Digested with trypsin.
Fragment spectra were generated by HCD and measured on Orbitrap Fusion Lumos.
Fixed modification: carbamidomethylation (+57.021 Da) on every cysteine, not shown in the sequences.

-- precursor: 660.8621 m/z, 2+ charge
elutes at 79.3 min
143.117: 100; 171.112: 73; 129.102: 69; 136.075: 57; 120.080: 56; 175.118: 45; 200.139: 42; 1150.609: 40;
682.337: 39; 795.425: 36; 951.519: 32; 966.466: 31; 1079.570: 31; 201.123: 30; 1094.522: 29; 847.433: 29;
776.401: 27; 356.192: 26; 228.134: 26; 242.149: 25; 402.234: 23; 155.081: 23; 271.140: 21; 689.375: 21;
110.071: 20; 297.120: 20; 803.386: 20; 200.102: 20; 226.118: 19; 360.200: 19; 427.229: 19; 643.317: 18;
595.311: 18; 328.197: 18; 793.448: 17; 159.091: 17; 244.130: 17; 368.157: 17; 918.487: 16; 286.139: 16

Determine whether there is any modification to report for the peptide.
No.

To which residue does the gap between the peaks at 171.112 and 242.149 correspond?
The spacing comes out at 71.037. That corresponds to alanine (A), residue mass 71.037.

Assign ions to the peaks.
y5	595.311
y6 +S	682.337
y7 +L	795.425
y9 +GV	951.519
y11 +GA	1079.570
y12 +A	1150.609
b2 +AV	171.112
b3 +A	242.149
b6 +GAG	427.229
a2	143.117
AGA internal	200.102
VAG internal	228.134
imm. Y	136.075

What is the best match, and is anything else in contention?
{"AVAGAGVLSGYDKL": "very high"}

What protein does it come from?
ADP,ATP carrier protein 1, mitochondrial (AAC1, P31167), residues 354 to 367.

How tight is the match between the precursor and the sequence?
The error is +0.9 ppm relative to the theoretical m/z of 660.8615.